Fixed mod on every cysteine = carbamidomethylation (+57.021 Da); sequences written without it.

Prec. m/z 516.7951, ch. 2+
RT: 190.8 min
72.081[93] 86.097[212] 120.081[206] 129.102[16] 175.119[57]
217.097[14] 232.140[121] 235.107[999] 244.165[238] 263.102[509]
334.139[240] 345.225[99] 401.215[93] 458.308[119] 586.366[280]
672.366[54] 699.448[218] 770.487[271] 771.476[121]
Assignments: 175.119 y1 +R, 232.140 y2 +G, 345.225 y3 +L, 458.308 y4 +L, 586.366 y5 +Q, 699.448 y6 +L, 770.487 y7 +A, 263.102 b2 +DF, 334.139 b3 +A, 235.107 a2, 86.097 immonium L/I, 120.081 immonium F
Ranked matches:
- DFALQLLGR 99%
Mods: none; Molecular formula: C47H77N13O13; Theoretical neutral mass: 1031.5764 Da; Mass error: -0.7 ppm; Explained intensity: 84%; Bonds covered: 7 of 8; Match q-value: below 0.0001; Neutral mass: 1031.576 Da

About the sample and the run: The biological source of the sample is Pseudomonas putida KT2440. Conditions of this sample: strain: PaW85 (KT2440 isogenic); material: whole cells; genotype: wild type; medium: M9 glucose + casamino acids; time: mid-log phase. The peptides result from digestion with trypsin. MS used: LTQ Orbitrap XL.